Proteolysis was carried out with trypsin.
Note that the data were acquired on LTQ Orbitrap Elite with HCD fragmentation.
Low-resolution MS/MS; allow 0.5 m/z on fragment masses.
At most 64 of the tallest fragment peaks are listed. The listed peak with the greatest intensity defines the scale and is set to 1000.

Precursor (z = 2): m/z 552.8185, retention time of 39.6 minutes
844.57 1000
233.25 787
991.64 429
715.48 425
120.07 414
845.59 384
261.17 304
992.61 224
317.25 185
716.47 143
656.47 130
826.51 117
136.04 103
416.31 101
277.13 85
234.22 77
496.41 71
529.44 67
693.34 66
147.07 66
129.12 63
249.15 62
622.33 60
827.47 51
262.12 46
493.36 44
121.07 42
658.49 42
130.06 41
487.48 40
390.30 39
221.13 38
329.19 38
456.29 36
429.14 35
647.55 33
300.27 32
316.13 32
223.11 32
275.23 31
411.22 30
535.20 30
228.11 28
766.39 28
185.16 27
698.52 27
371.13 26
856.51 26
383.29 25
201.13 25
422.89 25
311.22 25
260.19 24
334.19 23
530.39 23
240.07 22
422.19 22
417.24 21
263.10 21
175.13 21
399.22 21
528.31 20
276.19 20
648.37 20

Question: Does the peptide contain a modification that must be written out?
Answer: No.

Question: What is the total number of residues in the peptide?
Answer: 10 residues long.

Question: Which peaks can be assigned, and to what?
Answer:
120.07 → immonium F
129.12 → y1-H2O
147.07 → y1
233.25 → a2
260.19 → y2
261.17 → b2
300.27 → y3-NH3
317.25 → y3
390.30 → b3
416.31 → y4
417.24 → y4 M+1
529.44 → y5
530.39 → y5 M+1
658.49 → y6
698.52 → y7-NH3
715.48 → y7
716.47 → y7 M+1
826.51 → y8-H2O
844.57 → y8
845.59 → y8 M+1
991.64 → y9
992.61 → y9 M+1

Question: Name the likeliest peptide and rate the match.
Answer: IFEGELVGLK
Reliability: 0.99